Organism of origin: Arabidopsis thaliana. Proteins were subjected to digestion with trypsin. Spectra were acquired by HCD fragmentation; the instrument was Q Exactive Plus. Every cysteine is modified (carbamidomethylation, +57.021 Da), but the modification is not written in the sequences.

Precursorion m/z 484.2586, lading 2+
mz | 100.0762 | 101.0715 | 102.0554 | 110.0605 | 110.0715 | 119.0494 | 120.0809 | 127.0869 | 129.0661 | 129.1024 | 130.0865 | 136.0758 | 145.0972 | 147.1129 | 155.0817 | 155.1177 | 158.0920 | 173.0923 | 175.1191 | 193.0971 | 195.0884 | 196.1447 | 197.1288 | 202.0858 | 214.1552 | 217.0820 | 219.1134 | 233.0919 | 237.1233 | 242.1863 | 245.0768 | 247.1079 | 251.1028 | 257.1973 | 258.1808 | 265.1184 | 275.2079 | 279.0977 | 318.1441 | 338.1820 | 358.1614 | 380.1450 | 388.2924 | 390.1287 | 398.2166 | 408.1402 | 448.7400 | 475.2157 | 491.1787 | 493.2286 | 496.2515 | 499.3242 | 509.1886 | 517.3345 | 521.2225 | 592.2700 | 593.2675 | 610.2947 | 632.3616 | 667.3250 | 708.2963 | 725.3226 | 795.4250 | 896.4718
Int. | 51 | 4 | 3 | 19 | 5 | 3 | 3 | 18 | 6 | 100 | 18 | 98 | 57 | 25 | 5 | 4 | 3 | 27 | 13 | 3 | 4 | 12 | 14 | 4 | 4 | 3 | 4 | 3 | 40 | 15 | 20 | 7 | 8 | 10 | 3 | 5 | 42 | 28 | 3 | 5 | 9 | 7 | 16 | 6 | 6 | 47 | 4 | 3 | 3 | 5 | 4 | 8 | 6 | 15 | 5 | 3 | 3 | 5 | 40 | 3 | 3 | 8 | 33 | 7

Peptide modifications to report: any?
No, nothing to report.

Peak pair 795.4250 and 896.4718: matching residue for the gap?
Measured gap 101.0468 versus residue mass 101.0477: a match to threonine (T).

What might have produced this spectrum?
ATYDEIKK
Reliability: 0.99

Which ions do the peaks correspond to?
129.1024	y1-H2O
136.0758	Imm-Y
145.0972	a2
408.1402	int. YDE
275.2079	y2
237.1233	int. TY-CO
632.3616	y5
795.4250	y6
279.0977	int. YD
173.0923	b2
147.1129	y1
245.0768	int. DE
130.0865	y1-NH3
388.2924	y3
242.1863	int. IK
517.3345	y4
257.1973	y2-H2O
358.1614	int. DEI
251.1028	int. YD-CO
499.3242	y4-H2O
896.4718	y7
380.1450	int. TYD
247.1079	int. TY-H2O
398.2166	y6^2
509.1886	int. TYDE
390.1287	int. YDE-H2O
155.0817	b2-H2O
265.1184	int. TY
521.2225	int. YDEI
448.7400	y7^2
258.1808	y2-NH3
102.0554	Imm-E
318.1441	b3-H2O
217.0820	int. DE-CO

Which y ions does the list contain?
y1, y2, y3, y4, y5, y6 and y7.

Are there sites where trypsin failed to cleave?
The sequence shows 1: after K7.

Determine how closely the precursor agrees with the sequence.
The theoretical value, m/z 484.2584, yields a relative error of +0.4 ppm.

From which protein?
Glyceraldehyde-3-phosphate dehydrogenase GAPC2, cytosolic (GAPC2, Q9FX54), residues 257 to 264; it is shared, with other genes numbering 4.